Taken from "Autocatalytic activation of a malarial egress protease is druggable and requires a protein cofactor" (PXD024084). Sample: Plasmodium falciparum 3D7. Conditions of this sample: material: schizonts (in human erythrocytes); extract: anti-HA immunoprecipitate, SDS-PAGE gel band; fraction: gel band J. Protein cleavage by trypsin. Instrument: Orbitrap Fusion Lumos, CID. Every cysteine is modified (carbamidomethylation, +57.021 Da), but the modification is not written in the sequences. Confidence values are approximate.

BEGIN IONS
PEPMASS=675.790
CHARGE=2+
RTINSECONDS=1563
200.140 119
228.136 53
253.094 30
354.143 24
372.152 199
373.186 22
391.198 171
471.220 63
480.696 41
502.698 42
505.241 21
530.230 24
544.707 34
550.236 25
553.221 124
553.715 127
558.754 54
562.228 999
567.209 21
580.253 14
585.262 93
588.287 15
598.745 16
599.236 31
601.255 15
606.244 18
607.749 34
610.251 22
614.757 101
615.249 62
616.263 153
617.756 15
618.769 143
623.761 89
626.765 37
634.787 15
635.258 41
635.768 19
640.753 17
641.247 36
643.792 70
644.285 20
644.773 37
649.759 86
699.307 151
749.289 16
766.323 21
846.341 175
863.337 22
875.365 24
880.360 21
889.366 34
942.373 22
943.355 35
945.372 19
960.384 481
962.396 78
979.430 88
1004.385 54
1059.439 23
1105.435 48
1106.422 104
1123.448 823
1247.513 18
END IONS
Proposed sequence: NIYNM(ox)NNVHDT
How sure: 0.99
Modifications: oxidation on M5
Formula: C55H83N17O21S
Calculated mass: 1349.5670 Da
Intensity explained: 83%
Cleavages seen: 10 of 10
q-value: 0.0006
From protein: Merozoite surface protein MSA180 (PF3D7_1014100, Q8IJQ4)
Precursor neutral mass: 1349.565 Da
Specificity: one end was not made by the enzyme
Fragment ions: [(200.140, "a(2)"), (228.136, "b(2)"), (253.094, "internal HD"), (354.143, "y(3)-H2O"), (372.152, "y(3)"), (373.186, "b(3)-H2O"), (391.198, "b(3)"), (471.220, "y(4)"), (480.696, "y(8)++"), (505.241, "b(4)"), (530.230, "y(9)-CH4SO++"), (550.236, "b(9)-NH3++"), (553.221, "y(9)-H2O++"), (553.715, "y(9)-NH3++"), (558.754, "b(9)++"), (562.228, "y(9)++"), (585.262, "y(5)"), (607.749, "b(10)-NH3++"), (610.251, "y(10)-NH3++"), (616.263, "b(10)++"), (618.769, "y(10)++"), (643.792, "precursor-CH4SO++"), (699.307, "y(6)"), (749.289, "b(6)-NH3"), (766.323, "b(6)"), (846.341, "y(7)"), (863.337, "b(7)-NH3"), (880.360, "b(7)"), (942.373, "y(8)-H2O"), (943.355, "y(8)-NH3"), (960.384, "y(8)"), (962.396, "b(8)-NH3"), (979.430, "b(8)"), (1105.435, "y(9)-H2O"), (1106.422, "y(9)-NH3"), (1123.448, "y(9)")]